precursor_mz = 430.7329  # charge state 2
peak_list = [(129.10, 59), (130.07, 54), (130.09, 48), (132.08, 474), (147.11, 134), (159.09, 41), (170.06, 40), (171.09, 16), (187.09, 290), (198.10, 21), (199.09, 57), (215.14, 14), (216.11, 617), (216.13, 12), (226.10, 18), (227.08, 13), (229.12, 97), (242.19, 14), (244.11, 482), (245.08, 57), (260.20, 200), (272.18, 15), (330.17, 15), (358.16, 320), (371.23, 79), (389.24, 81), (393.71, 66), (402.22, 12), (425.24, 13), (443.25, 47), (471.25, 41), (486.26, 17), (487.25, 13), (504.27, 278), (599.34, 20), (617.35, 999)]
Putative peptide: GWLDEIK (0.99)
Theoretical neutral mass: 859.4440 Da | Backbone bonds with an ion: 6 of 6 | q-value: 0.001 | Source protein: YfdX protein (C3Y92_06060, A0A4P6HNT1) | Position in protein: 282-288 | Residues the ladder does not order: none
Fragment assignments: 129.10: y1-H2O; 130.09: y1-NH3; 147.11: y1; 159.09: Imm-W; 216.11: a2; 226.10: b2-H2O; 229.12: int. LD; 242.19: y2-H2O; 244.11: b2; 245.08: int. DE; 260.20: y2; 358.16: int. LDE; 371.23: y3-H2O; 389.24: y3; 393.71: y6-NH3++; 402.22: y6++; 471.25: int. LDEI; 486.26: y4-H2O; 487.25: y4-NH3; 504.27: y4; 599.34: y5-H2O; 617.35: y5

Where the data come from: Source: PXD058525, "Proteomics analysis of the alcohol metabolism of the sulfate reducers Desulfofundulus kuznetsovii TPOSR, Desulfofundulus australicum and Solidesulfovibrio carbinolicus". The sample: material: cells; genotype: wild type; treatment: electron donor: methanol; dose: 20 mM; medium: sulfate basal medium with cobalt and vitamin B12; time: mid-exponential phase. Protease for the digest: trypsin. Instrument: Orbitrap Exploris 480; fragmentation: HCD.